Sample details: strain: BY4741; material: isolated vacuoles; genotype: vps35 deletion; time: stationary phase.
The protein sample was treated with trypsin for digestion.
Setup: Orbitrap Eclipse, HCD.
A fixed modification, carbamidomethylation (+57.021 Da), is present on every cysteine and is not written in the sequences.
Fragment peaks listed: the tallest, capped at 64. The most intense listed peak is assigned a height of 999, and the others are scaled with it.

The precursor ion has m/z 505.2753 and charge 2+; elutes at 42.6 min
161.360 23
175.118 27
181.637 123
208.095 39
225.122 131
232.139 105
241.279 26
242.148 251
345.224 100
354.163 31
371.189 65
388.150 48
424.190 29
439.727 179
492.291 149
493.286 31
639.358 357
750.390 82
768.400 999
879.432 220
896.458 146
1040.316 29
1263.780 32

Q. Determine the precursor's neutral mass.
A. 1008.536 Da, found by subtracting 1.00728 from the m/z and multiplying the difference by 2.

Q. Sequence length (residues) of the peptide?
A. 8 amino acid residues.

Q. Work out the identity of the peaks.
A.
175.118 → y1 +R
232.139 → y2 +G
345.224 → y3 +L
492.291 → y4 +F
639.358 → y5 +F
768.400 → y6 +E
896.458 → y7 +Q
242.148 → b2 +LQ
371.189 → b3 +E
750.390 → y6-18
879.432 → y7-17
439.727 → y7-18^2
225.122 → b2-17
354.163 → b3-17

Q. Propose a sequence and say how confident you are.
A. LQEFFLGR
Reliability: 99%

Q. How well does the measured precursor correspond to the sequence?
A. That is an error of -3.2 ppm, since the calculated m/z is 505.2769.

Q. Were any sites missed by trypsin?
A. Count: 0.